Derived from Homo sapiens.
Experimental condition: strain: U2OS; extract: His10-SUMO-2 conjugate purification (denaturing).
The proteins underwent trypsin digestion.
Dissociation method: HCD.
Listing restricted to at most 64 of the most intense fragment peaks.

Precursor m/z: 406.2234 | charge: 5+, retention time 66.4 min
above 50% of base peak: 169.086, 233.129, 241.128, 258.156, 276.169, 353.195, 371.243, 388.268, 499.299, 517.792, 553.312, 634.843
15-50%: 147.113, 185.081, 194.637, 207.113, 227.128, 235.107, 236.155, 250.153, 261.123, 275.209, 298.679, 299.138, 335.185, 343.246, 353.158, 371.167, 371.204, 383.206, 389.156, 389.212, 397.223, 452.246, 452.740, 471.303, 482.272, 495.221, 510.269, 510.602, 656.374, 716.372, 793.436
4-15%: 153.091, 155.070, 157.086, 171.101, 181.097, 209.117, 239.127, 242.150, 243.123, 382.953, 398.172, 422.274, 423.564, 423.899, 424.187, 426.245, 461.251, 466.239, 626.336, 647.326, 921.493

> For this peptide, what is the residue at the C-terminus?
Lysine [K].

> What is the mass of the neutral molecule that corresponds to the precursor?
Mass (neutral) 2026.081 Da, computed as (m/z − 1.00728) × 5.

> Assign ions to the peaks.
499.30 = b4, 553.31 = y9++, 258.16 = b2, 233.13 = internal PY-CO, 634.84 = y10++, 276.17 = internal FK, 371.24 = b3, 517.79 = y8++, 241.13 = b2-NH3, 793.44 = y6, 147.11 = y1, 452.74 = b7-H2O++, 510.60 = y12+++ isotope, 207.11 = internal YA-CO, 353.16 = internal QHS, 510.27 = y12+++, 716.37 = y11++, 656.37 = y5, 250.15 = b4++, 261.12 = internal PY, 371.20 = b6-H2O++, 235.11 = internal YA, 343.25 = a3, 452.25 = y7-H2O++, 495.22 = internal PYYA, 298.68 = b5++, 275.21 = y2, 397.22 = y6++, 482.27 = b4-NH3, 471.30 = a4, 424.19 = internal PYY, 423.90 = y10+++ isotope, 398.17 = internal YYA, 461.25 = y7++, 423.56 = y10+++, 422.27 = y3, 242.15 = internal IQ, 921.49 = y7, 466.24 = internal LQHS, 626.34 = y10-NH3++

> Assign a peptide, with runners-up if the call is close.
TRIQPYYALQHSFFKK
Posterior probability: 0.99